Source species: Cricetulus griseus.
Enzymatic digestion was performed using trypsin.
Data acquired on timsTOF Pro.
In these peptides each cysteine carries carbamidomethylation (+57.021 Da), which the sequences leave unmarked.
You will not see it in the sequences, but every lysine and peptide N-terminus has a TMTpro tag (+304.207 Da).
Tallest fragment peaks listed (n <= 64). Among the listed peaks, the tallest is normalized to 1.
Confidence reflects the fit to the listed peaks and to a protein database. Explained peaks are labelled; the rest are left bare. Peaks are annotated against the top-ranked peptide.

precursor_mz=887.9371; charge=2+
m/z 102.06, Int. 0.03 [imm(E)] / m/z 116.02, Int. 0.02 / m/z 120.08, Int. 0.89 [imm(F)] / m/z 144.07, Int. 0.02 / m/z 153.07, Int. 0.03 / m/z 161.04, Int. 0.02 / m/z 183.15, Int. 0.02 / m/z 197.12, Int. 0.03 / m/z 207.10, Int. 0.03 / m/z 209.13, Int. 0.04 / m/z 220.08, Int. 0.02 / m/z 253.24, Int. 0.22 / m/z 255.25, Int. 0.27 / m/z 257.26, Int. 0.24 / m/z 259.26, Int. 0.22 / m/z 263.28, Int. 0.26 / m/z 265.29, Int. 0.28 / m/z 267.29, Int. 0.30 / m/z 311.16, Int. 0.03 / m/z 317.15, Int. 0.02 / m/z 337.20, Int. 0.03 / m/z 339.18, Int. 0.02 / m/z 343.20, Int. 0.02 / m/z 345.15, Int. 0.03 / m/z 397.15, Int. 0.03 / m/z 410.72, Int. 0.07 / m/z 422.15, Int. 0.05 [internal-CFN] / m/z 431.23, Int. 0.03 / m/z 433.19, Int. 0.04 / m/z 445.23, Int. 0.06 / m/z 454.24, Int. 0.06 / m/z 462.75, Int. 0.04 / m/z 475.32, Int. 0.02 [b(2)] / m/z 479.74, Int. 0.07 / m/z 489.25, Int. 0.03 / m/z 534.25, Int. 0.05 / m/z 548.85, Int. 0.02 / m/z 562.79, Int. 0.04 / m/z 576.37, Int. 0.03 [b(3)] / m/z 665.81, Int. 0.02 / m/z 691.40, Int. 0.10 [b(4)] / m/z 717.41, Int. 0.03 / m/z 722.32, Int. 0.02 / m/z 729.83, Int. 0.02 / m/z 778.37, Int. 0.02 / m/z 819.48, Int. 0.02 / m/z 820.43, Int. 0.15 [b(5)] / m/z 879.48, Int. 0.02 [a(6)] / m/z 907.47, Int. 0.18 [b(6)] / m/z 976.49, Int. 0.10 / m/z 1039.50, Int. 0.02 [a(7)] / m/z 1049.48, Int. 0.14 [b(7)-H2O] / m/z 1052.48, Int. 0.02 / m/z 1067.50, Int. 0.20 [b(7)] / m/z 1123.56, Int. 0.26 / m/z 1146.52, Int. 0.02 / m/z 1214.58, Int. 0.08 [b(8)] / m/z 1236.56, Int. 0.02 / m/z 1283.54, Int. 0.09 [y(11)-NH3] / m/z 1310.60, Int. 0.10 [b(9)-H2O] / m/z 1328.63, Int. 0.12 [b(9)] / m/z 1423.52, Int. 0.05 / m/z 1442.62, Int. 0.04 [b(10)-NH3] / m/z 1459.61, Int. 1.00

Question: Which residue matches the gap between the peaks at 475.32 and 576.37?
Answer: Observed difference: 101.05. Matching residue: threonine (T). Residue mass: 101.05.

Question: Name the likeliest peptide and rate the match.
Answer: LGTDESCFNMILA
Estimated confidence: high, 99%